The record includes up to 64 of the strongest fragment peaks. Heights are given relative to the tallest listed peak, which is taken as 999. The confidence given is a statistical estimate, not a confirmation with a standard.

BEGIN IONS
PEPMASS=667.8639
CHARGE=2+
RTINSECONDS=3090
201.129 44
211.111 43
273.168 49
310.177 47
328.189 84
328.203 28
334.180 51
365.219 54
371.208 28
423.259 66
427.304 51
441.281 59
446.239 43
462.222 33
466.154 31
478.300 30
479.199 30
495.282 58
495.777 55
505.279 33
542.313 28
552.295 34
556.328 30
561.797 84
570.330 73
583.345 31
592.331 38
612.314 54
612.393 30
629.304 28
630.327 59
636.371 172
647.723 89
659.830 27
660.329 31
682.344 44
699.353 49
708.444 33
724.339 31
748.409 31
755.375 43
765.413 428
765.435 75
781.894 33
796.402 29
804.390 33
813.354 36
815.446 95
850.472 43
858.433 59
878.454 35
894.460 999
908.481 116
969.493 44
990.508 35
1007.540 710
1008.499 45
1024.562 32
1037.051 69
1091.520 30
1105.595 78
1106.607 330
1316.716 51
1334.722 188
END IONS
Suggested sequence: EVVLEEGTIAFK [99%]
Modified residues: none
Elemental formula: C61H99N13O20
Calculated monoisotopic mass: 1333.7129 Da
Bonds covered: 7 of 11
Source protein: Platelet glycoprotein 4 (CD36, P26201)
Organism: Bos taurus
Observed mass: 1333.713 Da
Annotation: b2-H2O at 211.111 | b3-H2O at 310.177 | b3 at 328.189 | y3 at 365.219 | b4-H2O at 423.259 | y4 at 478.300 | b5-H2O at 552.295 | y6 at 636.371 | b6 at 699.353 | y7 at 765.413 | y8 at 894.460 | y9-NH3 at 990.508 | y9 at 1007.540 | y10 at 1106.607 | precursor at 1334.722

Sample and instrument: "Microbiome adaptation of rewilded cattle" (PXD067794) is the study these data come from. organism=Bos taurus. The study examines the gut microbiome of a herd of rewilded cattle foraging on forest plants, grasses and seaweeds, using metagenomics, metaproteomics and plant DNA sequencing. Faecal samples from one collection period were analysed by metaproteomics to see which forages are digested and how microbial functions look. Peptides were generated by digestion with trypsin. Mass spectrometer used: timsTOF Pro.